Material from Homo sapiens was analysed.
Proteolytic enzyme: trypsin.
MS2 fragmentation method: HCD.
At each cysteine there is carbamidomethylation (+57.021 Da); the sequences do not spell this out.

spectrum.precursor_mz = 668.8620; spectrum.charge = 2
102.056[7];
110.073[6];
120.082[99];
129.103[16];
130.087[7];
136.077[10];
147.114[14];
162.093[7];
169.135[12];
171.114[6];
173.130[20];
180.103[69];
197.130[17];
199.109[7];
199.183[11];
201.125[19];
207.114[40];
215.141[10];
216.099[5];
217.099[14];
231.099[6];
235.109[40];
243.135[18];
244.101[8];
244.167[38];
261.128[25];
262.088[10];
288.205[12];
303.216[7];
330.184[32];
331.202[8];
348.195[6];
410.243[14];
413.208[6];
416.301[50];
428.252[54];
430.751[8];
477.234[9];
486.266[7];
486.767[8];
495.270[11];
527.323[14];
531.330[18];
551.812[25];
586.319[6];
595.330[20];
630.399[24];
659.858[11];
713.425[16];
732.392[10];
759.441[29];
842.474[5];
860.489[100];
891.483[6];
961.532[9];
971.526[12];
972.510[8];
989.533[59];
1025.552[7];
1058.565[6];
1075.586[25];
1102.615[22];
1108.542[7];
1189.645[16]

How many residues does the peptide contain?
11 amino acid residues.

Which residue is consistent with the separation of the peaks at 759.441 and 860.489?
The difference is 101.048, which corresponds to threonine (T), residue mass 101.048.

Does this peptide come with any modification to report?
No, there is none to report.

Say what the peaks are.
E immonium = 102.06 | F immonium = 120.08 | y1-H2O = 129.10 | y1-NH3 = 130.09 | y1 = 147.11 | SL-CO internal = 173.13 | SL internal = 201.13 | a2 = 207.11 | LE-CO internal = 215.14 | b2-H2O = 217.10 | ET internal = 231.10 | b2 = 235.11 | LE internal = 243.14 | y2 = 303.22 | b3-H2O = 330.18 | b3 = 348.20 | y3 = 416.30 | y7++ = 430.75 | b4 = 477.23 | y8-H2O++ = 486.27 | y8-H2O++ 13C = 486.77 | y8++ = 495.27 | y4 = 531.33 | y9++ = 551.81 | y10-H2O++ = 586.32 | y10++ = 595.33 | y5 = 630.40 | precursor-H2O++ = 659.86 | y6 = 759.44 | y7-H2O = 842.47 | y7 = 860.49 | y8-H2O = 971.53 | y8-NH3 = 972.51 | y8 = 989.53 | y9 = 1102.62 | y10 = 1189.65

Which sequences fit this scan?
FSLETEVDLRK
Estimated probability: 99%

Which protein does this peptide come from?
Plasminogen activator inhibitor 1 (SERPINE1, P05121), residues 301 to 311.